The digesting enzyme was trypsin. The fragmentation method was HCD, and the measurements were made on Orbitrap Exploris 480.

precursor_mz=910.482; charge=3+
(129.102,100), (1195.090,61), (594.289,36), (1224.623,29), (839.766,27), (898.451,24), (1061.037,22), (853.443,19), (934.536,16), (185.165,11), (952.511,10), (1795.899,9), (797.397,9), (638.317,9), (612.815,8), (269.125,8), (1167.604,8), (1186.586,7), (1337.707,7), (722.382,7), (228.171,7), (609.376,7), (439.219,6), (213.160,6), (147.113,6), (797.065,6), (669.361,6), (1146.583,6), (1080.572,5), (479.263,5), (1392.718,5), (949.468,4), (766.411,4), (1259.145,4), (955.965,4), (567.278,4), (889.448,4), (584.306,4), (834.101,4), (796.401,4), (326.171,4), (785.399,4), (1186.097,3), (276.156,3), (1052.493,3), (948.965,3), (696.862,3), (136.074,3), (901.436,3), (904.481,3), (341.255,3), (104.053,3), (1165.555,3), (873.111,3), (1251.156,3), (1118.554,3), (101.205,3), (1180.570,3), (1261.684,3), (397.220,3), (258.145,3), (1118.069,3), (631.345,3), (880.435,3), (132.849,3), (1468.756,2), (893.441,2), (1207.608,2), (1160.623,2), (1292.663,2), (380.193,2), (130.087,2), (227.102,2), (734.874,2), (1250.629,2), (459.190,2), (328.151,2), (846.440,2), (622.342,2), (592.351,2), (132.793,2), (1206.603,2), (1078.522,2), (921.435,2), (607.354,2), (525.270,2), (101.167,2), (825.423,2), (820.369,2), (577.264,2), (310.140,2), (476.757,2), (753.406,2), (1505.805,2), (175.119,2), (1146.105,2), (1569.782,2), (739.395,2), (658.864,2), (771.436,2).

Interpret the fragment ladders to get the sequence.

The neutral mass calculated from the precursor m/z 910.482 and charge 3+ is 2728.424 Da.

y ladder (C-terminus first), start = water + proton (19.018):
y1 147.113: +128.095 = K
y2 276.156: +129.043 = E
y3 439.219: +163.063 = Y
y4 567.278: +128.059 = Q
y5 638.317: +71.039 = A
y6 766.411: +128.094 = K
y7 853.443: +87.032 = S
y8 952.511: +99.068 = V
y9 1080.572: +128.061 = Q
y10 1167.604: +87.032 = S
y11 1224.623: +57.019 = G
y12 1337.707: +113.084 = L/I
y13 1468.756: +131.049 = M
y 1795.899: +327.143 = a gap, left open
Remainder from the last y ion to MH+: 933.53 = a gap, left open

b series, reading in from the N-terminus, initial value a proton (1.007):
b2 213.160: +212.153 = a gap, perhaps L/I + V
b3 341.255: +128.095 = K
b 609.376: +268.121 = a gap, left open
b 934.536: +325.160 = a gap, left open
b 1160.623: +226.087 = a gap, perhaps E + P
b 1261.684: +101.061 = T
b 1392.718: +131.034 = M
b 1505.805: +113.087 = L/I

Putting the steps together: [gap 212.153]K[gap 268.121][gap 325.160][gap 226.087]TMLGSQVSKAQYEK. This is not a full sequence. L is written for L/I.

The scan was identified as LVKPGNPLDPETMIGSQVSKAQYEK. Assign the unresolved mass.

Gap 212.153 -> LV (212.152)
Gap 268.121 -> PGN (268.117)
Gap 325.160 -> PLD (325.164)
Gap 226.087 -> PE (226.095)
Whole peptide: calculated 2728.411 Da, measured 2728.424.

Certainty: 99%
Labelled peaks:
mz,ion
104.05,imm. M
129.10,y1-H2O
130.09,y1-NH3
136.07,imm. Y
147.11,y1
185.17,a2
213.16,b2
227.10,internal-PE
228.17,internal-VK
258.15,y2-H2O
269.13,internal-PGN
276.16,y2
310.14,internal-PET-H2O
326.17,internal-PLD
328.15,internal-PET
341.26,b3
397.22,internal-KPGN
439.22,y3
459.19,internal-PETM
476.76,y8(2+)
479.26,internal-PGNPL
567.28,y4
584.31,y10(2+)
592.35,b6-NH3
594.29,internal-PGNPLD
609.38,b6
612.82,y11(2+)
622.34,b12-H2O(2+)
631.35,b12(2+)
638.32,y5
669.36,y12(2+)
696.86,b13(2+)
734.87,y13(2+)
753.41,b14(2+)
766.41,y6
785.40,y14(2+)
797.07,y22(3+)
797.40,y22(3+)+i
825.42,b16(2+)
839.77,y23(3+)
853.44,y7
898.45,y16(2+)
904.48,precursor-H2O(3+)
934.54,b9
952.51,y8
955.97,y17(2+)
1061.04,y19(2+)
1080.57,y9
1118.07,y20(2+)
1146.11,b22(2+)
1160.62,b11
1167.60,y10
1186.10,y22-H2O(2+)
1186.59,y22-NH3(2+)
1195.09,y22(2+)
1206.60,y11-H2O
1207.61,y11-NH3
1224.62,y11
1250.63,y23-NH3(2+)
1259.15,y23(2+)
1261.68,b12
1337.71,y12
1392.72,b13
1468.76,y13
1505.81,b14
1569.78,y14
1795.90,y16